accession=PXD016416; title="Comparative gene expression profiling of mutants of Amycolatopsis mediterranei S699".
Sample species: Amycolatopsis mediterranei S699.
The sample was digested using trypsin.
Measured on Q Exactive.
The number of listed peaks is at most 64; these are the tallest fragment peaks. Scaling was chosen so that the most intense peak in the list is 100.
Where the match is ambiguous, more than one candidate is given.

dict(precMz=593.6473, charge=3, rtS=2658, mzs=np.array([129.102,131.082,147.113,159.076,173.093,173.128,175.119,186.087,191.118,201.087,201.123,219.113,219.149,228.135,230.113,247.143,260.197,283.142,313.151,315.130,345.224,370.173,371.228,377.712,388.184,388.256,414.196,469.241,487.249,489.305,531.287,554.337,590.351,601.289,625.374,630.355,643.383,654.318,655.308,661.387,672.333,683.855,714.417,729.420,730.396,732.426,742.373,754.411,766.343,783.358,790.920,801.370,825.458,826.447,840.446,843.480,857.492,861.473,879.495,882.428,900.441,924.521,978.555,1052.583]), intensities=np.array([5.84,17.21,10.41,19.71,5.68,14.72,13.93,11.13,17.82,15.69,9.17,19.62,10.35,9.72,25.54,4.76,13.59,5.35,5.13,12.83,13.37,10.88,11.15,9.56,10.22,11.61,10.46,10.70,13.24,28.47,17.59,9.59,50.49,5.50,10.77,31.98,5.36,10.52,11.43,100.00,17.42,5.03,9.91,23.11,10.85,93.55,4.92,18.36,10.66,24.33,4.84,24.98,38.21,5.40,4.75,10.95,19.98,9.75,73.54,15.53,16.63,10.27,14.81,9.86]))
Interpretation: SATQVNAEVFAATTQLK
Estimated confidence: 99%
Modifications: none; Calculated mass: 1777.9210 Da; Error: -0.5 ppm; Matched intensity: 71%; Backbone bonds with an ion: 14 of 16; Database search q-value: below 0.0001; Observed mass: 1777.920 Da; Order taken from the database: S1-A2, T3-Q4
Identified fragments: 129.102 y1-H2O, 131.082 a2, 147.113 y1, 159.076 b2, 173.093 int(AT), 186.087 int(NA), 191.118 int(FA-CO), 201.087 int(AE), 219.113 int(FA), 219.149 int(VF-CO), 228.135 int(QV), 230.113 int(TQ), 247.143 int(VF), 260.197 y2, 315.130 int(NAE), 370.173 b4-H2O, 371.228 y3-NH3, 388.184 b4, 388.256 y3, 414.196 int(VNAE), 469.241 b5-H2O, 487.249 b5, 489.305 y4, 590.351 y5, 601.289 b6, 643.383 y6-H2O, 654.318 b7-H2O, 655.308 b7-NH3, 661.387 y6, 672.333 b7, 714.417 y7-H2O, 732.426 y7, 783.358 b8-H2O, 801.370 b8, 861.473 y8-H2O, 879.495 y8, 882.428 b9-H2O, 900.441 b9, 978.555 y9